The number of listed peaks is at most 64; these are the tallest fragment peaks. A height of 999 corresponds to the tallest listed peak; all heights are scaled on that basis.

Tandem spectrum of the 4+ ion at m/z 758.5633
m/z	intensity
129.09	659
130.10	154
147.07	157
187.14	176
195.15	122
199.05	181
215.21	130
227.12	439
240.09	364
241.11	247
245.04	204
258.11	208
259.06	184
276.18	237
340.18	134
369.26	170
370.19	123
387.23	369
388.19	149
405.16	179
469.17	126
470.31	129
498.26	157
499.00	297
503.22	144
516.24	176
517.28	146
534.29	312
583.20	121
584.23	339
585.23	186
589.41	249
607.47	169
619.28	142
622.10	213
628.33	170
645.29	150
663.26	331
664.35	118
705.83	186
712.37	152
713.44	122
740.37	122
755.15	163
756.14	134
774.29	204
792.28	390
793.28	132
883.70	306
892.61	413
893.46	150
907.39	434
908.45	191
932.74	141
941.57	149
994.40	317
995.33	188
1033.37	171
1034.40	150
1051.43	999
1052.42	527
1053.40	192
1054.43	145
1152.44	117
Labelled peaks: 147.07 -> y1, 276.18 -> y2, 405.16 -> y3, 534.29 -> y4, 663.26 -> y5, 792.28 -> y6, 907.39 -> y7, 994.40 -> y8, 1051.43 -> y9, 387.23 -> b3, 516.24 -> b4, 883.70 -> b14^2, 941.57 -> b15^2, 129.09 -> y1-H2O, 645.29 -> y5-H2O, 774.29 -> y6-H2O, 1033.37 -> y9-H2O, 240.09 -> b2-H2O, 369.26 -> b3-H2O, 498.26 -> b4-H2O, 1152.44 -> b9-H2O, 892.61 -> b15-H3PO4^2, 258.11 -> b2 or y2-H2O, 664.35 -> y5+i, 793.28 -> y6+i, 908.45 -> y7+i, 995.33 -> y8+i, 1052.42 -> y9+i
Peptide candidates: {"EKEEKES(ph)DDKPEIEDVGSDEEEEEK": "98%"}
Modifications: phosphorylation on S7 | Chemical formula: C119H188N29O61P | Calculated monoisotopic mass: 3030.2238 Da | Mass error: +0.1 ppm | Intensity explained: 56% | Cleavages seen: 13 of 24 | Source protein: Heat shock protein HSP 90-alpha (Hsp90aa1, P07901) | Protein's organism: Mus musculus | Observed mass: 3030.224 Da

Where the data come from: Organism: Mus musculus. Mass spectrometer: Orbitrap Fusion Lumos. Low-resolution MS/MS; allow 0.5 m/z on fragment masses.